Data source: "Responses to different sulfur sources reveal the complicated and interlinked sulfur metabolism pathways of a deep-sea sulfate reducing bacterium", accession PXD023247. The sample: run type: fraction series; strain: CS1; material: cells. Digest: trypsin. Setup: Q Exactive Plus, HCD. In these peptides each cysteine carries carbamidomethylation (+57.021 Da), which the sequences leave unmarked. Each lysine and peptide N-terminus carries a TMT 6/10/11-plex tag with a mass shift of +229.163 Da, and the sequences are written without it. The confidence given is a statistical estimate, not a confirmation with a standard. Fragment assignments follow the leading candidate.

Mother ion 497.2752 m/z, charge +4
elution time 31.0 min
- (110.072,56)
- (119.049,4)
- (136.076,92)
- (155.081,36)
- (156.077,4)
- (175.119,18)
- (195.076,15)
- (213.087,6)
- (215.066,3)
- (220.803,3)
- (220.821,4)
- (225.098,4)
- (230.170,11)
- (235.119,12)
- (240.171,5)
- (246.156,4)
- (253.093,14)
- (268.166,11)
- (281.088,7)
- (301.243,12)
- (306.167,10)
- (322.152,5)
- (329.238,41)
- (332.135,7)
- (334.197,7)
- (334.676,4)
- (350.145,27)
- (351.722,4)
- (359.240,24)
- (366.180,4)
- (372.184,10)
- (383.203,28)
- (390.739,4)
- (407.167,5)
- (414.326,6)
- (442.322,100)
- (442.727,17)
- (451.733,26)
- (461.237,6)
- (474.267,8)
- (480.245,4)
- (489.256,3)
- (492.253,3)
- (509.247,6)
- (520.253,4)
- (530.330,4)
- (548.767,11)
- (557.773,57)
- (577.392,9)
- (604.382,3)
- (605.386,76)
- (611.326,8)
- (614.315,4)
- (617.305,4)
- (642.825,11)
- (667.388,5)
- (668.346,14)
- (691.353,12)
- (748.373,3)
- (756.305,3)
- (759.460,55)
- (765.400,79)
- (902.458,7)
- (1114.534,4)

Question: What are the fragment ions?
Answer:
175.119  y1 +R
246.156  y2 +A
359.240  y3 +I
474.267  y4 +D
611.326  y5 +H
306.167  y5^2
668.346  y6 +G
334.676  y6^2
765.400  y7 +P
383.203  y7^2
902.458  y8 +H
451.733  y8^2
509.247  y9^2 +D
1114.534  y10 +P
557.773  y10^2
372.184  y10^3
614.315  y11^2 +L
642.825  y12^2 +G
691.353  y13^2 +P
461.237  y13^3
329.238  b1 +V
442.322  b2 +L
605.386  b3 +Y
759.460  b5 +PG
748.373  y7-NH3
442.727  y8-H2O^2
548.767  y10-H2O^2
301.243  a1
414.326  a2
577.392  a3
155.081  int(PG)
213.087  int(PD)
225.098  int(DH-CO)
235.119  int(HP)
253.093  int(DH)
268.166  int(PGL)
350.145  int(PDH)
366.180  int(HDI)
407.167  int(DHPG)
480.245  int(PGLPD)
520.253  int(PGHDI)
617.305  int(PGLPDH)
110.072  H immonium
136.076  Y immonium
230.170  tag ion

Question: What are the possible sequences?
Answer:
1) VLYPGLPDHPGHDIAR [0.99]

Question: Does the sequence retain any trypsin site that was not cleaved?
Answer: None present.

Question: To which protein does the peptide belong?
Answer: Cystathionine gamma-synthase family protein (E8L03_07280, A0ABX6NDU8), residues 286 to 301 (other genes whose proteins hold it: 1).

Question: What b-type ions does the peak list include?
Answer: b1, b2, b3 and b5.